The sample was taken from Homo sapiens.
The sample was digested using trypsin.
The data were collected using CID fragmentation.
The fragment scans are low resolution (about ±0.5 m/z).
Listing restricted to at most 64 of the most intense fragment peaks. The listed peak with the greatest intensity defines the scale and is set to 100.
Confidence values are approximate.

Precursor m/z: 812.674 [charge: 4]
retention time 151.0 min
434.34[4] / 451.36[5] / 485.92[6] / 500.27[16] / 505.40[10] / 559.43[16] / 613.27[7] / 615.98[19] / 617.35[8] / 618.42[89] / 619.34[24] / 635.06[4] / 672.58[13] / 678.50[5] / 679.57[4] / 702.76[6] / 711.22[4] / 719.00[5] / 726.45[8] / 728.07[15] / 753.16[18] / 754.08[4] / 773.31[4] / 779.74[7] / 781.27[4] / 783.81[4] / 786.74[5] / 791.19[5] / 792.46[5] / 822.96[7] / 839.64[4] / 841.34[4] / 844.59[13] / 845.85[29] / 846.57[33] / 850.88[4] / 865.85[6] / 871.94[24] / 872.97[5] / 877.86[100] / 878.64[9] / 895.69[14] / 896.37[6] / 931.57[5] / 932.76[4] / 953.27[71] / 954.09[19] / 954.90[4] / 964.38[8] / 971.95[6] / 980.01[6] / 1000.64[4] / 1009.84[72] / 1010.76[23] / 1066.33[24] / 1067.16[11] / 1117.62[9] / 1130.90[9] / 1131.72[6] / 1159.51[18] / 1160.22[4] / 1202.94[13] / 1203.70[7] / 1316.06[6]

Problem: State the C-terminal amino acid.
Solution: It is arginine (R).

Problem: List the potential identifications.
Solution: [+304.2071]-EALPESGELLDVWTELQDIHDAHGLR, almost certain, 99%

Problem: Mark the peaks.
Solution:
b1 434.34
b2 505.40
b8²⁺ 559.43
b3 618.42
b3 M+1 619.34
b10²⁺ 672.58
y13²⁺ 753.16
b5 844.59
y14²⁺ 845.85
y23³⁺ 877.86
y15²⁺ 895.69
b6 931.57
b6 M+1 932.76
y16²⁺ 953.27
y17²⁺ 1009.84
y18²⁺ 1066.33
b8 1117.62
y19²⁺ 1130.90
y20²⁺ 1159.51
y21²⁺ 1202.94

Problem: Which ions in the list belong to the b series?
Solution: b1, b2, b3, b5, b6, b8 and b10.

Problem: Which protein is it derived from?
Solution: Aftiphilin (AFTPH, Q6ULP2), residues 690 to 715.